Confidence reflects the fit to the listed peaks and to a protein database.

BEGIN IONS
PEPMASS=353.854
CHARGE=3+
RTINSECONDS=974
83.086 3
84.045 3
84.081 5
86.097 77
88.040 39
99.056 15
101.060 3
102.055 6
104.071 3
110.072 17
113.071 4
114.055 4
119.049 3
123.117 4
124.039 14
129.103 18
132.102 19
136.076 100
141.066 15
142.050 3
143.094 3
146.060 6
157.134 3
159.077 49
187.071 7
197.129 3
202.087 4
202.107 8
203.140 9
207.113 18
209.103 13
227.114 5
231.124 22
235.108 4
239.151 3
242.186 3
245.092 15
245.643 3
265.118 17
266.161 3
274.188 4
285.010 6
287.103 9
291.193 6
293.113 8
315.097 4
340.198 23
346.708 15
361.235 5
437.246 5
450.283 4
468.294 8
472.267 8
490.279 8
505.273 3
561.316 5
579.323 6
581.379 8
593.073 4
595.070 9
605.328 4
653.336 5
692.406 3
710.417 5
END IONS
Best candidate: DAYELKHAL, very high, 99%
Elemental formula: C48H74N12O15
Intensity explained: 66%
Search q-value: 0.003
Taxon: Homo sapiens
Precursor neutral mass: 1058.540 Da
Order not fixed by the main ion series: D1-A2
Peaks accounted for:
y1 +L	132.102
y2 +A	203.140
y3 +H	340.198
y4 +K	468.294
y5 +L	581.379
y5^2+	291.193
y6 +E	710.417
y7^2+ +Y	437.246
b2 +DA	187.071
y4-H2O	450.283
y6-H2O	692.406
y6-H2O^2+	346.708
a1	88.040
a2	159.077
internal-AY-CO	207.113
internal-HA	209.103
internal-AY	235.108
internal-LK	242.186
internal-YE-CO	265.118
internal-KH	266.161
internal-YE	293.113
immonium E-H2O	84.045
immonium K-NH3	84.081
immonium L/I	86.097
immonium E	102.055
immonium H	110.072
immonium Y	136.076

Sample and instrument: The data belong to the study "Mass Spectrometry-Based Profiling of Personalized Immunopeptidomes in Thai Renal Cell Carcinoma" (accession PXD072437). Species sampled: Homo sapiens. Sample conditions: material: kidney tumour tissue; clinical group: renal cell carcinoma; extract: HLA class I immunopeptides (W6/32 immunoprecipitation); fraction: 2. These peptides were analyzed without prior protease digestion. Measured on Q Exactive HF.